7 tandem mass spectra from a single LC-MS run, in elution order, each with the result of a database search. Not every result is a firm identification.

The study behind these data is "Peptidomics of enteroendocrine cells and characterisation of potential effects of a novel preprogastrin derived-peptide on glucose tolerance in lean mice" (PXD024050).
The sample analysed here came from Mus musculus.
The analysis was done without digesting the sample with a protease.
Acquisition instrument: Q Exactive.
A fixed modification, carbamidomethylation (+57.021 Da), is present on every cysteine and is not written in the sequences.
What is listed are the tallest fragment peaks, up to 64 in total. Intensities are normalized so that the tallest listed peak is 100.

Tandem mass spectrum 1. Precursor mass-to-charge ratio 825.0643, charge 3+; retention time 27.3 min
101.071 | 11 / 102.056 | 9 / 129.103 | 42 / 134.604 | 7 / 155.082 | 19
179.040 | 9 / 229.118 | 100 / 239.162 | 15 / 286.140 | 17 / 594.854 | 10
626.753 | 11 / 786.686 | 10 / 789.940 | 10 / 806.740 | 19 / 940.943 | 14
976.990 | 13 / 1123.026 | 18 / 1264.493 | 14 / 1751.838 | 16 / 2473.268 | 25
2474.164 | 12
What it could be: none found

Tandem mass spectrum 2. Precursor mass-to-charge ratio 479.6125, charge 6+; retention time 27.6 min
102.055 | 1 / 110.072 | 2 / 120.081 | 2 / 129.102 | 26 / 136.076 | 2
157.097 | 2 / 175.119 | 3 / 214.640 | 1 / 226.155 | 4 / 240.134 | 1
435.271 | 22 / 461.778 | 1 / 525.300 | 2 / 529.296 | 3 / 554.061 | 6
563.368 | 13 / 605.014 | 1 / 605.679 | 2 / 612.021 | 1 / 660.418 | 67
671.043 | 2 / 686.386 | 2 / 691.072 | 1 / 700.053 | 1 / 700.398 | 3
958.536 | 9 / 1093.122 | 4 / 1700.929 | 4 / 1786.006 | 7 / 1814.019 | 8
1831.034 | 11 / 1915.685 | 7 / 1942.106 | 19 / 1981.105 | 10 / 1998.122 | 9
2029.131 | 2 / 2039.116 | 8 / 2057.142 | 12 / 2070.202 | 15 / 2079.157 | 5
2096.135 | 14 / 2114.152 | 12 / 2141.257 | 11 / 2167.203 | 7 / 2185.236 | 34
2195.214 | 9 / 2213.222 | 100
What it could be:
* RNGIKKPRSQRYESLKGVDPKFLR (confidence 90%)
Identified fragments: y1 175.119, y3 435.271, y4 563.368, y5 660.418, y17 2079.157, b14 1700.929, b15 1814.019, b16 1942.106, b19 2213.222, y12-NH3++ 686.386, b17-H2O 1981.105, b19-H2O 2195.214, a19 2185.236, internal-GV-CO 129.102, internal-GV 157.097, internal-KP 226.155, imm. E 102.055, imm. F 120.081, imm. Y 136.076

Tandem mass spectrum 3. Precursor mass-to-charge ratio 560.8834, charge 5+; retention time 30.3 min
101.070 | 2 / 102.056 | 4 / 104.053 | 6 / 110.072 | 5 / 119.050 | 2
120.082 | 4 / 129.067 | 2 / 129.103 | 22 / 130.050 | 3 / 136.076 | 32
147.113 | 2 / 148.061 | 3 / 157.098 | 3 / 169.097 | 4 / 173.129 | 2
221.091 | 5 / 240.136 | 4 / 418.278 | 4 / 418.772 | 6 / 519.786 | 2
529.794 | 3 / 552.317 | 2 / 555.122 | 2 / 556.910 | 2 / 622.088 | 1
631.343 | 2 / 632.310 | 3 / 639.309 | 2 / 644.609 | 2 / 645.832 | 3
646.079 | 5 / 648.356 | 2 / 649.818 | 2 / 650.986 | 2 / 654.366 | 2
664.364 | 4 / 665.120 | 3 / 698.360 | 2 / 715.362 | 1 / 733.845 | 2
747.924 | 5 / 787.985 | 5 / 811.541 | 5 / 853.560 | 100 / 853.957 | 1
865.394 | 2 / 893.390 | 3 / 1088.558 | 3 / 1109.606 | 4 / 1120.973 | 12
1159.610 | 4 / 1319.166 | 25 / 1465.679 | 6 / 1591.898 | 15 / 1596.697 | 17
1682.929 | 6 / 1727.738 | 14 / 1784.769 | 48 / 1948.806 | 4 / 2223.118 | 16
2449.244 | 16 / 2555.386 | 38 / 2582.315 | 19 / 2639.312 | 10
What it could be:
* YGMMSDYGTARRTGTPSDPRRRLR (confidence 60%)
* none of these (confidence 40%)
Identified fragments: y6 853.560, y20++ 1159.610, y21 2449.244, y23++ 1319.166, b2 221.091, y6-NH3++ 418.772, b16-H2O 1727.738, imm. M 104.053, imm. Y 136.076

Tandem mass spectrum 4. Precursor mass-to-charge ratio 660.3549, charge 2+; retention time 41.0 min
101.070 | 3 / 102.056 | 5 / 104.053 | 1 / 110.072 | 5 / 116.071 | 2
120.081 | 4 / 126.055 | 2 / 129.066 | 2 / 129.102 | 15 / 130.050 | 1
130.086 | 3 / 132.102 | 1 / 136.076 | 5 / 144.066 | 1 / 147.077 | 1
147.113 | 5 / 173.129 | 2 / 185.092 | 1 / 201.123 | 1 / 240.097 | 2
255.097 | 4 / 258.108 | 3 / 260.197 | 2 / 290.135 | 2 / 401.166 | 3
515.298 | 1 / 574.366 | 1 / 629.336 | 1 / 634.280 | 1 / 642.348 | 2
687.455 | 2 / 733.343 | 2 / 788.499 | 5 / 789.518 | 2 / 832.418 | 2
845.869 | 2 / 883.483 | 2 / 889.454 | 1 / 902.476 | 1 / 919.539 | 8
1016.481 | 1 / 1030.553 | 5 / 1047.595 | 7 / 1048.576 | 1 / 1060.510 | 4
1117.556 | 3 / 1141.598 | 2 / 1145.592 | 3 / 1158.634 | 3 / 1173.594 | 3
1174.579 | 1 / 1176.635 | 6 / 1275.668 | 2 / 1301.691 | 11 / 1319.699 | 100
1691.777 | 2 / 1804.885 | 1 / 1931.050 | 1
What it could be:
* [Acetyl]-TEQMTLRGTLK (confidence 99%)
Organism: Mus musculus
Identified fragments: y1 147.113, y2 260.197, y5 574.366, y6 687.455, y7 788.499, y8 919.539, y9 1047.595, y10 1176.635, b1 144.066, b3 401.166, b9 1060.510, b10 1173.594, y1-H2O 129.102, y1-NH3 130.086, y9-H2O++ 515.298, y10-H2O 1158.634, b2-H2O 255.097, a1 116.071, a10 1145.592, p 1319.699, imm. Q 101.070, imm. E 102.056, imm. M 104.053

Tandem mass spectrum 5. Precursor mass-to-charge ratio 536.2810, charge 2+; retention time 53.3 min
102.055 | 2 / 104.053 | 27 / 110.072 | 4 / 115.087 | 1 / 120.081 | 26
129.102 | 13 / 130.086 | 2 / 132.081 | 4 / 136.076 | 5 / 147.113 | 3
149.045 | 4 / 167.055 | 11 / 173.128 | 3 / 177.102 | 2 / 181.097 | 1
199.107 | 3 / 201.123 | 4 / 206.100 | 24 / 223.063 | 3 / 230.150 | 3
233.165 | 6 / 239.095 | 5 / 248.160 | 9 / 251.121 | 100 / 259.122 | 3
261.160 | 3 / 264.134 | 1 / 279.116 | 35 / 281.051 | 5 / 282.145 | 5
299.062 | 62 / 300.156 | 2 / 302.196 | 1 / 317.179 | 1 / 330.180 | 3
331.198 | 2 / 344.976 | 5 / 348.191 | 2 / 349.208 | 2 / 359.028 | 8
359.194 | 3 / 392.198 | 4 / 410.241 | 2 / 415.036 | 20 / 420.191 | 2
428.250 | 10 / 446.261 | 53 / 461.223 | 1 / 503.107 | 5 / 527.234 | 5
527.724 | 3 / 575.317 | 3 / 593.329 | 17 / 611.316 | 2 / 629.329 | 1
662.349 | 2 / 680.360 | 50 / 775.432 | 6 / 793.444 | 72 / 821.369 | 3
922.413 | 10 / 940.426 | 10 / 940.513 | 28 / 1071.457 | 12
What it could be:
* MFLSFPTTK (confidence 99%)
Organism: Bos taurus
Identified fragments: y1 147.113, y2 248.160, y3 349.208, y4 446.261, y5 593.329, y6 680.360, y7 793.444, y8 940.513, b2 279.116, b3 392.198, y1-H2O 129.102, y1-NH3 130.086, y2-H2O 230.150, y3-H2O 331.198, y4-H2O 428.250, y5-H2O 575.317, y6-H2O 662.349, y7-H2O 775.432, b4-H2O 461.223, a2 251.121, internal-LS-CO 173.128, internal-PT-H2O 181.097, internal-PT 199.107, internal-LS 201.123, internal-FL-CO 233.165, internal-FL 261.160, internal-PTT-H2O 282.145, internal-PTT 300.156, internal-FLS-H2O 330.180, internal-FLS 348.191, imm. M 104.053, imm. F 120.081

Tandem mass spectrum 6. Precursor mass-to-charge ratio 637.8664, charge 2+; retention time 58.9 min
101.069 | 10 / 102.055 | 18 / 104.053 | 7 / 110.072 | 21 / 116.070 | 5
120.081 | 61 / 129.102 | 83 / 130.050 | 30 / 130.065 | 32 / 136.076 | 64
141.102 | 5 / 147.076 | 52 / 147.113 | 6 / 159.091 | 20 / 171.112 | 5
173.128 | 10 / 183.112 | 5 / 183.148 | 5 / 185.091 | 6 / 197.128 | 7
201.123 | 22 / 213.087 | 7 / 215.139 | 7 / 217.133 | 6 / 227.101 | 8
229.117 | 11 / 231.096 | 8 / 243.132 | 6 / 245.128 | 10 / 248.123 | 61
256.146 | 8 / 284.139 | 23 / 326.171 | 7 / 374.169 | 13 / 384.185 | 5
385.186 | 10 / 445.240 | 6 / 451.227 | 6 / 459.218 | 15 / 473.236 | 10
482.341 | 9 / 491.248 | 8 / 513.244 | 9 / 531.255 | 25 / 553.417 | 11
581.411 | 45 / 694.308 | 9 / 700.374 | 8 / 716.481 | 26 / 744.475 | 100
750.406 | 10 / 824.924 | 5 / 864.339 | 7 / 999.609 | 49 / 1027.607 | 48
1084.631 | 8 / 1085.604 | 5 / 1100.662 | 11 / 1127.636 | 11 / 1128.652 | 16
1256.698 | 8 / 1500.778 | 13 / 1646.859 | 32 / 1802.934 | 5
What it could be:
* RLLVVYPWTQ (confidence 95%)
Identified fragments: y1 147.076, y2 248.123, y4 531.255, b4 482.341, b5 581.411, b6 744.475, b8 1027.607, b9 1128.652, y1-NH3 130.050, y2-NH3 231.096, y4-H2O 513.244, a5 553.417, a6 716.481, a8 999.609, a9 1100.662, internal-PW-CO 256.146, internal-PW 284.139, internal-PWT 385.186, imm. Q 101.069, imm. Y 136.076, imm. W 159.091

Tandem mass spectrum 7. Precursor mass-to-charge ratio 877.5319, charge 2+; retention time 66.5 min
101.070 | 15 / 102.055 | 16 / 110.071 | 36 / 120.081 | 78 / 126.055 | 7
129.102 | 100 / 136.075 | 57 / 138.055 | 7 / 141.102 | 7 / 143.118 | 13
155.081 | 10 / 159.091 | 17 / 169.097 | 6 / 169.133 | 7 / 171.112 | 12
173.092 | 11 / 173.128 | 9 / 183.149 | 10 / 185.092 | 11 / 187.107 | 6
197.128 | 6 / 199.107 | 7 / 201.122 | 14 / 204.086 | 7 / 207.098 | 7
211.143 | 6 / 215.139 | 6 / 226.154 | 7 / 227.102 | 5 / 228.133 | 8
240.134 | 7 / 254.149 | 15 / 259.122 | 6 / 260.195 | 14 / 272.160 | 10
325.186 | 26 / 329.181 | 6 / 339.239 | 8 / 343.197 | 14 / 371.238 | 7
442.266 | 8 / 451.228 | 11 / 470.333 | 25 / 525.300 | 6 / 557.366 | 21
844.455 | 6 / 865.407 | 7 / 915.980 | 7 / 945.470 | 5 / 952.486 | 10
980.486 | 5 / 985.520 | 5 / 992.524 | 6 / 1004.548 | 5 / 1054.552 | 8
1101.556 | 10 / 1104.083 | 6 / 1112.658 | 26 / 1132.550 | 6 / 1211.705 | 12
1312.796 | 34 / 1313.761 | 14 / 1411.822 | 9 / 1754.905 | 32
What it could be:
* GITAVTVNQSLLSPLKL (confidence 90%)
Organism: Mus musculus
Identified fragments: y2 260.195, y4 470.333, y5 557.366, y10 1112.658, y12 1312.796, b2 171.112, b3 272.160, b4 343.197, b5 442.266, b3-H2O 254.149, b4-H2O 325.186, b6-H2O 525.300, a2 143.118, internal-QSL 329.181, internal-PLK 339.239, imm. Q 101.070